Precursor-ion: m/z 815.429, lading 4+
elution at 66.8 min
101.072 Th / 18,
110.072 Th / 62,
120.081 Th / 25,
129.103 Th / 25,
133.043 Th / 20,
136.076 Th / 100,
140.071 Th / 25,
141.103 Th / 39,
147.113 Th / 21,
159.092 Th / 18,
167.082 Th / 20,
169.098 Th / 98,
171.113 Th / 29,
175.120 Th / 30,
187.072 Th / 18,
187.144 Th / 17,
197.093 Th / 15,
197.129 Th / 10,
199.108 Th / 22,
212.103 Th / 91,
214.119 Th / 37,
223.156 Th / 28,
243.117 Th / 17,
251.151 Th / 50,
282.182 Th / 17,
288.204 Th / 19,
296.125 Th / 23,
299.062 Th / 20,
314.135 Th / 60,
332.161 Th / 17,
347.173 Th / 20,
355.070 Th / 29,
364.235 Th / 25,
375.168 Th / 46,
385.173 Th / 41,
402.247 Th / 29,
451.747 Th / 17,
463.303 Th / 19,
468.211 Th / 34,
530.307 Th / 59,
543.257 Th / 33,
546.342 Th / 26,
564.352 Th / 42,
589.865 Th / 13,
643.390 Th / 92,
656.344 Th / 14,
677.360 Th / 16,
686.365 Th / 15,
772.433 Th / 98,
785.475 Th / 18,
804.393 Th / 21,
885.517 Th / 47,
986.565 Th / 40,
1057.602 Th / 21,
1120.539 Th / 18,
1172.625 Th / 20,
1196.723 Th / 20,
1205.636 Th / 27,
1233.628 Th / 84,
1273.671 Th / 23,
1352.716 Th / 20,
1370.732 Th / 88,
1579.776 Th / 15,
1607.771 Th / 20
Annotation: 175.120 y1 | 288.204 y2 | 402.247 y3 | 530.307 y4 | 643.390 y5 | 772.433 y6 | 885.517 y7 | 986.565 y8 | 1057.602 y9 | 1172.625 y10 | 1273.671 y11 | 1370.732 y12 | 214.119 b2 | 1120.539 b10 | 1233.628 b11 | 1607.771 b14 | 804.393 b14(2+) | 1352.716 y12-H2O | 677.360 y12-NH3(2+) | 197.093 b2-NH3 | 1205.636 a11 | 141.103 internal-PA-CO | 169.098 internal-PA | 171.113 internal-PT-CO | 187.072 internal-DA | 199.108 internal-PT | 212.103 internal-PN | 282.182 internal-PAI | 296.125 internal-PTD-H2O | 314.135 internal-PTD | 332.161 internal-YPA | 375.168 internal-PNY | 385.173 internal-PTDA | 543.257 internal-PNYPA | 656.344 internal-PNYPAI | 101.072 immonium Q | 136.076 immonium Y
Candidate: VNSAYQDRVSLPNYPAIPTDATLELQNLR (99%)
Calculated mass: 3257.6681 Da; Share of listed intensity explained: 70%; Bonds covered: 16 of 28; From protein: Aggrecan core protein (ACAN, F7C3C6); Location: 96-124; Precursor neutral mass: 3257.687 Da; Residues whose order the peaks leave open: V1-N2, S3-S10, P12-Y14, P15-I17

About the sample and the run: Sample source (organism): Equus caballus. Peptides were produced with trypsin as the protease. MS/MS acquired on Q Exactive.